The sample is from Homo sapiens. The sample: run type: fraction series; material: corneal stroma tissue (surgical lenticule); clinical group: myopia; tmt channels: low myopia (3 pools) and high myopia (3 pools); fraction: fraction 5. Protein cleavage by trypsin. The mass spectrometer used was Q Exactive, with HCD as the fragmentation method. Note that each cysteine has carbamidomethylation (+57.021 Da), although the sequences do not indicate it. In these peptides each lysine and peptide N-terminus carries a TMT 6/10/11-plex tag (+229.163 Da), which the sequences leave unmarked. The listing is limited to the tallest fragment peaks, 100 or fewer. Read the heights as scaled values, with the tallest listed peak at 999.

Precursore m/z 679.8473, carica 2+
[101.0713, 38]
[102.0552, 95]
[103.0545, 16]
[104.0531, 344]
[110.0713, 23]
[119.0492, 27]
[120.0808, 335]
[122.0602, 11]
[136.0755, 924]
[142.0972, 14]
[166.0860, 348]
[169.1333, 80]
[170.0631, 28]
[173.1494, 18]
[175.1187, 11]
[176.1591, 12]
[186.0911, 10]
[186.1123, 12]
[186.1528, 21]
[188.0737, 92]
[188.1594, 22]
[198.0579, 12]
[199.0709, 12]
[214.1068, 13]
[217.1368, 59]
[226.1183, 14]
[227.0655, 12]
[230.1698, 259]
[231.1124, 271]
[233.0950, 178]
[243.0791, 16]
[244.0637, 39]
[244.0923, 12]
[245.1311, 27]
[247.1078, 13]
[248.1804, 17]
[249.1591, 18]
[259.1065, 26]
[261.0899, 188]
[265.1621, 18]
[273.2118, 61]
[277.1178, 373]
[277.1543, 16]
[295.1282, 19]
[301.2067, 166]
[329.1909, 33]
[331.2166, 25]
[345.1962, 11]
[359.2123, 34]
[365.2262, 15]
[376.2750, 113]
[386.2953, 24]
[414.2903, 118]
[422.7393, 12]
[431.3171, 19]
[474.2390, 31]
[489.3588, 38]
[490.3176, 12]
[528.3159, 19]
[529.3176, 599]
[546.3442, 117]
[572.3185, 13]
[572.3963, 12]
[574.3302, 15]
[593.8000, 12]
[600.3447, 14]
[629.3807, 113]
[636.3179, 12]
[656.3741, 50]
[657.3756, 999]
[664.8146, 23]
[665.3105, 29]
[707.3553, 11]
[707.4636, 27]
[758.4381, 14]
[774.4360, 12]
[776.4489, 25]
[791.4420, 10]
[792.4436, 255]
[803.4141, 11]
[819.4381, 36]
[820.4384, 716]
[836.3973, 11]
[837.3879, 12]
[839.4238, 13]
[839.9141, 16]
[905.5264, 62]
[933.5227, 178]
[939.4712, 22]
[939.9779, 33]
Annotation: 166.0860 (y1 +F); 295.1282 (y2 +E); 301.2067 (b1 +A); 414.2903 (b2 +L); 529.3176 (b3 +D); 657.3756 (b4 +Q); 820.4384 (b5 +Y); 933.5227 (b6 +L); 277.1178 (y2-H2O); 803.4141 (b5-NH3); 273.2118 (a1); 386.2953 (a2); 629.3807 (a4); 792.4436 (a5); 905.5264 (a6); 217.1368 (internal LM-CO); 233.0950 (internal ME-CO); 243.0791 (internal ME-H2O); 244.0923 (internal DQ); 245.1311 (internal LM); 249.1591 (internal YL-CO); 261.0899 (internal ME); 277.1543 (internal YL); 101.0713 (imm. Q); 102.0552 (imm. E); 104.0531 (imm. M); 120.0808 (imm. F); 136.0755 (imm. Y); 230.1698 (whole tag)
Top candidate: ALDQYLMEF, 99%
Elemental formula: C60[13C]4H96N11[15N]O18S | Calculated mass: 1357.6791 Da | Intensity explained: 79% | Cleavages seen: 8 of 8 | Organism: Homo sapiens | Precursor neutral mass: 1357.680 Da